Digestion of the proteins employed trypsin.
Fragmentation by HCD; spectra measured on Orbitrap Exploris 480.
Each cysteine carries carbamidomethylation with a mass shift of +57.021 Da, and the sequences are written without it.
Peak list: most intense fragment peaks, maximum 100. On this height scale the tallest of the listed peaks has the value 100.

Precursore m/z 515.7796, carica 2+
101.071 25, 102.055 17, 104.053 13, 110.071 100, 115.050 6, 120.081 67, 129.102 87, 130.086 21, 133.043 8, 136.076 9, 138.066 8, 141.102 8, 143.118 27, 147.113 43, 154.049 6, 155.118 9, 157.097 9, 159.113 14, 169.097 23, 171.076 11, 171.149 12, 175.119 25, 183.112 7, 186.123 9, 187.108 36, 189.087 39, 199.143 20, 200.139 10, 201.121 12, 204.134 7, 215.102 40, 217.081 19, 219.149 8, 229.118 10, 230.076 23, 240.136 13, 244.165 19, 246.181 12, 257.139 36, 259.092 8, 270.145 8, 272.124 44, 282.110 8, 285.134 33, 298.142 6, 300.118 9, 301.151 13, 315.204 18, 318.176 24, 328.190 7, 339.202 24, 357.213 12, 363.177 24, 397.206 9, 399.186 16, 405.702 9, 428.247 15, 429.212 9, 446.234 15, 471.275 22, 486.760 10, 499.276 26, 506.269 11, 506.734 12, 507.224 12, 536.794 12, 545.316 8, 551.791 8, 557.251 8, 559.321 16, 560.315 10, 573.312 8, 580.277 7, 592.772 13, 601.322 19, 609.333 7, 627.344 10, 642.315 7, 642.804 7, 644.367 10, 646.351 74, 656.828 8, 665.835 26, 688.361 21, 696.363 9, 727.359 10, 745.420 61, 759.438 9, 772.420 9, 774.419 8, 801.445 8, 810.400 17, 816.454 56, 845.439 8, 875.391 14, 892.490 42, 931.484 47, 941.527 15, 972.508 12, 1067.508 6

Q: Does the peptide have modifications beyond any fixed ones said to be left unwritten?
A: No modification to report.

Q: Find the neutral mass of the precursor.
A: 1029.545 Da, from (m/z − 1.00728) × 2.

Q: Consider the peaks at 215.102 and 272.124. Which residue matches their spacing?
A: The two peaks differ by 57.022; this matches glycine (G), residue mass 57.021.

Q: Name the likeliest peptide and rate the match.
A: VDGLSLQNGK
Assignment confidence: 0.99

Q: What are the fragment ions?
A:
m/z 101.071: Imm-Q
m/z 129.102: y(1)-H2O
m/z 130.086: y(1)-NH3
m/z 147.113: y(1)
m/z 186.123: y(2)-H2O
m/z 187.108: a(2)
m/z 204.134: y(2)
m/z 215.102: b(2)
m/z 272.124: b(3)
m/z 301.151: y(3)-NH3
m/z 318.176: y(3)
m/z 429.212: y(4)-NH3
m/z 446.234: y(4)
m/z 559.321: y(5)
m/z 646.351: y(6)
m/z 696.363: b(7)-NH3
m/z 759.438: y(7)
m/z 810.400: b(8)-NH3
m/z 816.454: y(8)
m/z 931.484: y(9)
Probable co-eluting peptide: KVEAAQFVATHDGEVCPAK, 4+, precursor 515.01. Ions: y(3) 315.204, b(3) 357.213, b(4) 428.247, b(6) 627.344, y(8) 875.391